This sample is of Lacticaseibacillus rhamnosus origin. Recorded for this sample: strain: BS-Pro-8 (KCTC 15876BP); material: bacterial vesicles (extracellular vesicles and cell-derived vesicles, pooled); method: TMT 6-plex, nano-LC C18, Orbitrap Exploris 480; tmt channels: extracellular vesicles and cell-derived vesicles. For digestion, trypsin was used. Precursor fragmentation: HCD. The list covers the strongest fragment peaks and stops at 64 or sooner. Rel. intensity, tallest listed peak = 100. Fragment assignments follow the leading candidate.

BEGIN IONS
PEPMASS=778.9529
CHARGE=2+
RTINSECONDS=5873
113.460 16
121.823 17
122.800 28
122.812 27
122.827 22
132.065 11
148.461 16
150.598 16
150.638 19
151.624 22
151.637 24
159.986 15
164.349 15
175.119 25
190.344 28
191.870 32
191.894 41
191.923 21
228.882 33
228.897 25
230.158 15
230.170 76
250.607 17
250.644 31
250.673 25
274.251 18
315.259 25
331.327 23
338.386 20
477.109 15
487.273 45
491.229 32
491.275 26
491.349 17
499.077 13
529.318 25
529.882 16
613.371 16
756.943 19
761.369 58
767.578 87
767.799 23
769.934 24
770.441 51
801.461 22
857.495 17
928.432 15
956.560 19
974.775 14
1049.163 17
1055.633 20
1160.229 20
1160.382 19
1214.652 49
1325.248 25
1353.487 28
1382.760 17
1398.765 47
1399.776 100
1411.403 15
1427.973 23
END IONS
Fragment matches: 175.119 = y1, 801.461 = y8, 1214.652 = y12, 529.318 = b3, 857.495 = b6, 956.560 = b7, 1055.633 = b8, 315.259 = a1, 770.441 = prec-NH3^2, 230.170 = cleaved tag
Peptide call: (tmt)-IGENLTVVAQAGR 99%
PTMs: a TMT 6/10/11-plex tag on the N-terminus | Elemental formula: C64[13C]4H118N19[15N]O21 | Monoisotopic mass: 1555.8885 Da | Explained intensity: 20% | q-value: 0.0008 | From protein: Veg family protein (BWR10_12535, A0A0D6U4U6) | Organism: Lacticaseibacillus rhamnosus | Neutral mass: 1555.891 Da